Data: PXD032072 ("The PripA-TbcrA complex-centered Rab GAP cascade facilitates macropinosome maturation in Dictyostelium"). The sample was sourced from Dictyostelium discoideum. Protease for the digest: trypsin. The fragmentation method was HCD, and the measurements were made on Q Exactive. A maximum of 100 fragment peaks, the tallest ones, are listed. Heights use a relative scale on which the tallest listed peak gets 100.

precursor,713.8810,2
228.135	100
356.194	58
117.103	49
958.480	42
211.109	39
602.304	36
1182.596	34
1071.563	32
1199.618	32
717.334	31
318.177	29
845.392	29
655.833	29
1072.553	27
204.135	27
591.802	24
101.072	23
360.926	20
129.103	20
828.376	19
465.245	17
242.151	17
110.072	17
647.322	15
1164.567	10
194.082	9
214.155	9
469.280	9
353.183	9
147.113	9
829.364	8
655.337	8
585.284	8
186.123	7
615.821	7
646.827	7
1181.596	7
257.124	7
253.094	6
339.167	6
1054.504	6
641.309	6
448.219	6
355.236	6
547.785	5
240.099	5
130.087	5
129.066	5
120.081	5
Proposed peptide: VQQLLQDHFNGK
Confidence: 0.99
Also possible: none close
Modified residues: none
Elemental formula: C63H99N19O19
Monoisotopic mass: 1425.7365 Da
Explained intensity: 80%
Bond coverage: 10 of 11
Source protein: Heat shock cognate 70 kDa protein 2 (hspE-1, Q557E0)
Order not fixed by the main ion series: V1-Q2
Fragment matches: 101.072 immonium Q, 110.072 immonium H, 120.081 immonium F, 129.103 y1-H2O, 130.087 y1-NH3, 147.113 y1, 186.123 y2-H2O, 204.135 y2, 211.109 b2-NH3, 214.155 int(QL-CO), 228.135 b2, 242.151 int(QL), 253.094 int(DH), 257.124 int(QQ), 318.177 y3, 339.167 b3-NH3, 355.236 int(QLL), 356.194 b3, 448.219 y4-NH3, 465.245 y4, 469.280 b4, 585.284 y5-NH3, 591.802 y10-NH3(2+), 602.304 y5, 655.337 y11-H2O(2+), 655.833 y11-NH3(2+), 717.334 y6, 828.376 y7-NH3, 845.392 y7, 958.480 y8, 1071.563 y9, 1181.596 y10-H2O, 1182.596 y10-NH3, 1199.618 y10